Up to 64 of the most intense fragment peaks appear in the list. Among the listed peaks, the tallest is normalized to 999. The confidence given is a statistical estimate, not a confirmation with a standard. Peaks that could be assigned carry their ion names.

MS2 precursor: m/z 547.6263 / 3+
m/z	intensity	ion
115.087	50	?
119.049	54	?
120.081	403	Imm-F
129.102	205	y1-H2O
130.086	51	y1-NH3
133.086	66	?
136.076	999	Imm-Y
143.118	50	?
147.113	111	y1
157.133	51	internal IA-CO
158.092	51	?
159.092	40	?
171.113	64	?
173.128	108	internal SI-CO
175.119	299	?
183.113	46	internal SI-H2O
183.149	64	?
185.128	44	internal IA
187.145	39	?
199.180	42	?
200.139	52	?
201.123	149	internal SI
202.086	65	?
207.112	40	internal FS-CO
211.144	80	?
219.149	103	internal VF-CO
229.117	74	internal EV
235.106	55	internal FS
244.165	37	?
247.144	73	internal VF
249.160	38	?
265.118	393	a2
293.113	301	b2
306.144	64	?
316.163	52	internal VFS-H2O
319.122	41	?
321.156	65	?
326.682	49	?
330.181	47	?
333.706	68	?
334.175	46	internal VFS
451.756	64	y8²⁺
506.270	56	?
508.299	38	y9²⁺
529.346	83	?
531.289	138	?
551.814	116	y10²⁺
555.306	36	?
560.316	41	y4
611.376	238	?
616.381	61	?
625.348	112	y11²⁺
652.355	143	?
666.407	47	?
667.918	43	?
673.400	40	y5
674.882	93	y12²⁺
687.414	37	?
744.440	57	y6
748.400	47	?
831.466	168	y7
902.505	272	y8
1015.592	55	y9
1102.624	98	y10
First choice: YEVFSIASALRQEK - confident
Modified residues: none
Formula: C74H117N19O23
Calculated monoisotopic mass: 1639.8570 Da
Intensity explained: 65%

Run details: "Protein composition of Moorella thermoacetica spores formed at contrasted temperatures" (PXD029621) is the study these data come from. Source species: Moorella thermoacetica ATCC 39073. Sample details: strain: ATCC 39073; material: spores; treatment: sporulation at 55 °C; medium: meat liver agar; extract: total spore protein extract. The peptides come from proteins digested with trypsin. Instrument = Exactive Plus; fragmentation = HCD.